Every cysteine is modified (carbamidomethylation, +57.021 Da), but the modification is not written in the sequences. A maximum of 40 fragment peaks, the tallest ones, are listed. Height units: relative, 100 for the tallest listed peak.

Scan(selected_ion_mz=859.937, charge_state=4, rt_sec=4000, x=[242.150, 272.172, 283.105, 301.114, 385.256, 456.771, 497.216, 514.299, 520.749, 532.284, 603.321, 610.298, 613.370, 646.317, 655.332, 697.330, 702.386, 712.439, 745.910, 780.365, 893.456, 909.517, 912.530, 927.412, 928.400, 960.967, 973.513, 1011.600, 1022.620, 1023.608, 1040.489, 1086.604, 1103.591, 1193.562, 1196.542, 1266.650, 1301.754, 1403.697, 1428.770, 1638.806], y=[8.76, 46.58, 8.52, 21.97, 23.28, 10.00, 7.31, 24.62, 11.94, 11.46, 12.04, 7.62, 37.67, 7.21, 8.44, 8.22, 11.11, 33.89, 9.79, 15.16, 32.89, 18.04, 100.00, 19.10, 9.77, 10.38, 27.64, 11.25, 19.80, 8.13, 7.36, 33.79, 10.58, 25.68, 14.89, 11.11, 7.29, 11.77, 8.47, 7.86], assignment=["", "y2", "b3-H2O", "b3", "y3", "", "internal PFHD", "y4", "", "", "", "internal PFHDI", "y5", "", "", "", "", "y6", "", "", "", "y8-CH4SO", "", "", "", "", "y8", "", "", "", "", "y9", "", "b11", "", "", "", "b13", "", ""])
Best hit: DGQPVSPFHDIPLYANQEQTILNM(ox)VVEIPR
Probability correct: 0.90
Modifications: oxidation on M24
Chemical formula: C153H238N40O48S
Calculated mass: 3435.7133 Da
Matched intensity: 46%
Bonds covered: 10 of 29
Order taken from the database: D1-Q3, P4-I11, P12-L13, Y14-I21, N23-M24, P29-R30
Looks chimeric with: TPIQDQDELSSLLQVPLVAGSVNR, charge 3, m/z 860.46; its peaks: y5 532.284, y6 603.321, y7 702.386, y9 912.530, b8 927.412, y10 1011.600, b9 1040.489

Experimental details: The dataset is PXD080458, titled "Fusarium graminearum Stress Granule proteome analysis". Organism: Fusarium graminearum. Conditions of this sample: extract: stress granule-enriched fraction. Peptides were generated by digestion with trypsin. Data were collected on Q Exactive.